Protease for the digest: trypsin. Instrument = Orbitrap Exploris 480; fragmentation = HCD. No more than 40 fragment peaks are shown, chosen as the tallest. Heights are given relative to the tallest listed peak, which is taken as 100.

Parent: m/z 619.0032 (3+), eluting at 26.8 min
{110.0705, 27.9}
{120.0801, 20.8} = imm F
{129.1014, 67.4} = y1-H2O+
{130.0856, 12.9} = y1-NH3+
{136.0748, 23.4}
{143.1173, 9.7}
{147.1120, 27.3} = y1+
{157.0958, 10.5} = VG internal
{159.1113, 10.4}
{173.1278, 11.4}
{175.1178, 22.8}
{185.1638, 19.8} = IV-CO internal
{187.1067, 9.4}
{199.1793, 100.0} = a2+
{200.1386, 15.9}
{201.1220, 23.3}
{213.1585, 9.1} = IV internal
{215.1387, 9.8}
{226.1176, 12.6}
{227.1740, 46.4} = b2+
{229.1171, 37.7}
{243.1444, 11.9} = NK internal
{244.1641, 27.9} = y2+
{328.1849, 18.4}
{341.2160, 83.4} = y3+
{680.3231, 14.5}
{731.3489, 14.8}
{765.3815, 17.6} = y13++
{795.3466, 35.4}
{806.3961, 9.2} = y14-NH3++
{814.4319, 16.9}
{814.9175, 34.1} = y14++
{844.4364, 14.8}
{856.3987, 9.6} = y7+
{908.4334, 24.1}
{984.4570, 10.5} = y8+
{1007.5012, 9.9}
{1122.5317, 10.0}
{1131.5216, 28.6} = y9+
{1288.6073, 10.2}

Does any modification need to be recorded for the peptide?
No reportable modification.

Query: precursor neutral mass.
Computed: 1853.988 Da. Method: (m/z − 1.00728) × 3.

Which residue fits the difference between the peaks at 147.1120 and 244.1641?
Measured gap 97.0521 versus residue mass 97.0528: a match to proline (P).

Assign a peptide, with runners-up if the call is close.
IIVGVNKFQQEEEPPK
Match probability: 99%

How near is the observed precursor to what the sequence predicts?
Against the calculated m/z of 619.0035, the error is -0.5 ppm.